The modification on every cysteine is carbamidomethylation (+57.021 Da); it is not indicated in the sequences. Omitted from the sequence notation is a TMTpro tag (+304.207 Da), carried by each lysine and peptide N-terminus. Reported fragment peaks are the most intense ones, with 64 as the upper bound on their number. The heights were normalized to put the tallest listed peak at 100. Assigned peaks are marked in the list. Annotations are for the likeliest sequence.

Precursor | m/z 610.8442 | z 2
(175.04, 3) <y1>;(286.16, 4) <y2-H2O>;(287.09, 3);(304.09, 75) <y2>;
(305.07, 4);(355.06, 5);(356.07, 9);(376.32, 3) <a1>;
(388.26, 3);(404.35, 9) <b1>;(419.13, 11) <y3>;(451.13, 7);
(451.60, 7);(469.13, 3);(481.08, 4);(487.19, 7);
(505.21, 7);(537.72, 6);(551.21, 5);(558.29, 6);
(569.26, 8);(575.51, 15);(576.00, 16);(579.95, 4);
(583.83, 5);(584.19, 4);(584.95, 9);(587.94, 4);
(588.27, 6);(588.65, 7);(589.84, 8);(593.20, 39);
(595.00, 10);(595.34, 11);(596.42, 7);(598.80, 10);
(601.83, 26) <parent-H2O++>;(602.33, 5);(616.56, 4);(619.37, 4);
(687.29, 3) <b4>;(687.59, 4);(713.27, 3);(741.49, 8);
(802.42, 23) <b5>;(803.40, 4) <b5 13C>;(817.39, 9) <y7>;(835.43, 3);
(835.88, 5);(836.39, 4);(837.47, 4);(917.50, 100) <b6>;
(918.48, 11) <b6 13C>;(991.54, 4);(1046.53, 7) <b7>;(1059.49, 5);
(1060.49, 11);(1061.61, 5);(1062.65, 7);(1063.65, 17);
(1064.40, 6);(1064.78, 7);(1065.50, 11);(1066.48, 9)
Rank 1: VVLADDER
Estimated probability: 99%
Modified residues: only the fixed ones | Molecular formula: C46[13C]7H90N12[15N]2O18 | Bonds covered: 5 of 7 | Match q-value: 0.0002 | Protein's organism: Streptomyces formicae

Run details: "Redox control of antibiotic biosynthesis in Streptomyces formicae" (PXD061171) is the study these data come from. The sample is from Streptomyces formicae. Sample details: material: whole-cell biomass; medium: SFM agar; time: 5 days growth. The proteins were cleaved with trypsin. The fragmentation method was CID, and the measurements were made on Orbitrap Eclipse. Low-resolution MS/MS; allow 0.5 m/z on fragment masses.